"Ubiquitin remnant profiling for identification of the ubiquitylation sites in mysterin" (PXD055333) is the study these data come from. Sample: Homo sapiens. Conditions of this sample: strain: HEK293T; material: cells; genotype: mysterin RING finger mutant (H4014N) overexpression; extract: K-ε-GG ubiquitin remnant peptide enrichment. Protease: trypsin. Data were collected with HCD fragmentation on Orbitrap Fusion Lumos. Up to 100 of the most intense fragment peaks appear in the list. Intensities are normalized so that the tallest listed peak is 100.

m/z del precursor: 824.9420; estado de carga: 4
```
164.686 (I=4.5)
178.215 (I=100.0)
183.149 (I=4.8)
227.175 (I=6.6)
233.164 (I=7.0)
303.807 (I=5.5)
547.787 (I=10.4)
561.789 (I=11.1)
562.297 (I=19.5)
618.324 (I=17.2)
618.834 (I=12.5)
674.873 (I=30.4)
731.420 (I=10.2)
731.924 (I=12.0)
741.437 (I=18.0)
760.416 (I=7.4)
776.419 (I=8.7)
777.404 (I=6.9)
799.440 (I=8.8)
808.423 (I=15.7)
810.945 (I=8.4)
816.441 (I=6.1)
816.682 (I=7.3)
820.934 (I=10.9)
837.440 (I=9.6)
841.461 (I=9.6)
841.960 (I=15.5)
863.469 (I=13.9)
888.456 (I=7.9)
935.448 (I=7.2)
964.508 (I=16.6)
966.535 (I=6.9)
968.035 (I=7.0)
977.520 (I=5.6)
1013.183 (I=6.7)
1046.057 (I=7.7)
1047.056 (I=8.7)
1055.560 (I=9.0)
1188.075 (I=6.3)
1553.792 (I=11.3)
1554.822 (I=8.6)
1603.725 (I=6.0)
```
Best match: FINEDRLPHLLLYGPPGTGK[+114.0429]TSTILAC[+57.0215]AK 0.90
Molecular formula: C148H238N40O43S; Mass error: +0.1 ppm; Intensity explained: 39%; Bonds covered: 11 of 28; Taxon: Homo sapiens; Precursor neutral mass: 3295.739 Da
Annotation: 233.16 a2+; 561.79 b9++; 562.30 y5+; 618.32 b10++; 674.87 b11++; 731.42 b12++; 731.92 b12++ isotope; 776.42 y7+; 808.42 y15++; 841.46 b14++; 841.96 b14++ isotope; 863.47 y8+; 888.46 b7+; 964.51 y9+; 1046.06 b19++